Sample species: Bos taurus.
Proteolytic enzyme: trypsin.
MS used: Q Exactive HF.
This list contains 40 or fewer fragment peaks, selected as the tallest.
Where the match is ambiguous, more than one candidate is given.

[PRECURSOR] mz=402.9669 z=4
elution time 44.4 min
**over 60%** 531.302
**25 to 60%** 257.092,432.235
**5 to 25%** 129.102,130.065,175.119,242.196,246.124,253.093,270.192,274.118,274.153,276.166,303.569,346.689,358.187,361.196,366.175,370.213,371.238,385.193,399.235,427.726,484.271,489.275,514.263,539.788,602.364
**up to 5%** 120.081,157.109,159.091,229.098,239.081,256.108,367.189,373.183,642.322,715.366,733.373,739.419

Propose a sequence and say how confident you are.
RLEDQLDHLNVTR
ID confidence: confident

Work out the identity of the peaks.
157.109 -> y1-H2O | 175.119 -> y1 | 242.196 -> a2 | 270.192 -> b2 | 276.166 -> y2 | 366.175 -> internal LDH | 370.213 -> y6 2+ | 371.238 -> a3 | 399.235 -> b3 | 427.726 -> y7 2+ | 484.271 -> y8 2+ | 489.275 -> y4 | 514.263 -> b4 | 539.788 -> y9-NH3 2+ | 602.364 -> y5 | 642.322 -> b5 | 739.419 -> y6

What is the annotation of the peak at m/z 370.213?
m/z 370.213 = y6 2+; the last 6 residues (HLNVTR), charge 2+.

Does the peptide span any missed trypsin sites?
It contains 1, located after R1.

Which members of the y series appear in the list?
y1, y2, y4, y5, y6, y7 and y8.